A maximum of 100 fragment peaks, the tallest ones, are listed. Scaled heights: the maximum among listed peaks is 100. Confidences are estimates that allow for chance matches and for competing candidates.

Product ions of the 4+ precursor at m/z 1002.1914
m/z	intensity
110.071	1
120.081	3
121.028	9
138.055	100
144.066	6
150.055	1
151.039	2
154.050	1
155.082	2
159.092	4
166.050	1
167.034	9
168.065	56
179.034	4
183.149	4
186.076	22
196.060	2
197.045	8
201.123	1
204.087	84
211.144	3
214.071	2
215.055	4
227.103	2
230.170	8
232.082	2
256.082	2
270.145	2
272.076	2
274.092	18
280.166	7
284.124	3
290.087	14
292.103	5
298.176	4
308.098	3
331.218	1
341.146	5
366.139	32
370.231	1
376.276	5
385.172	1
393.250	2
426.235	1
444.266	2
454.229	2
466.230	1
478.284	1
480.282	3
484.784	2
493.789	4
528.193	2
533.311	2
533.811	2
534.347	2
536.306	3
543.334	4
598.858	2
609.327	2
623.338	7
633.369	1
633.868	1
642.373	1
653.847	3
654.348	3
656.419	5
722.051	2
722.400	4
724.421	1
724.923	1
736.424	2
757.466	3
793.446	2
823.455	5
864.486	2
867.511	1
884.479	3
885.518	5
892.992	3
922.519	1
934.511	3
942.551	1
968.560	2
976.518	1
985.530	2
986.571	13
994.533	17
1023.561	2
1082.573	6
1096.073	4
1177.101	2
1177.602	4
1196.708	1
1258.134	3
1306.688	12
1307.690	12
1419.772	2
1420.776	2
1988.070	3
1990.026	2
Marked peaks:
* 376.276 = y1 +K(+229.16)
* 534.347 = y3 +GT
* 1307.690 = y10
* 654.348 = y10(2+)
* 331.218 = b1 +(+229.16)-T
* 478.284 = b2 +F
* 609.327 = b3 +M
* 722.400 = b4 +L
* 793.446 = b5 +A
* 864.486 = b6 +A
* 138.055 = HexNAc fragment oxonium
* 144.066 = HexNAc fragment oxonium
* 168.065 = HexNAc-2H2O oxonium
* 186.076 = HexNAc-H2O oxonium
* 204.087 = HexNAc oxonium
* 274.092 = NeuAc-H2O oxonium
* 290.087 = NeuGc-H2O oxonium
* 292.103 = NeuAc oxonium
* 308.098 = NeuGc oxonium
* 366.139 = HexHexNAc oxonium
* 528.193 = Hex2HexNAc oxonium
* 892.992 = Y0(2+)
* 994.533 = Y1(2+)
* 1096.073 = Y2(2+)
* 1177.101 = Y3(2+)
* 1258.134 = Y4(2+)
* 1988.070 = Y1
* 120.081 = immonium F
* 159.092 = immonium W
* 230.170 = tag ion
* 1177.602 = Y3(2+) M+1
Best candidate: (+229.16)-TFMLAASWN(+2220.77)GTK(+229.16) (0.90)
Explained intensity: 67%
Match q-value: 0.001
Precursor neutral mass: 4004.736 Da

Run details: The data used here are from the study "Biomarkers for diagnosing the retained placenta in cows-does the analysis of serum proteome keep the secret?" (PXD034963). organism=Bos taurus. Sample conditions: material: serum; time: 12-24 h after calving; mixed groups: retained placenta and physiologic puerperium samples plus pooled internal standard. Proteolytic enzyme: trypsin. Acquired on Q Exactive.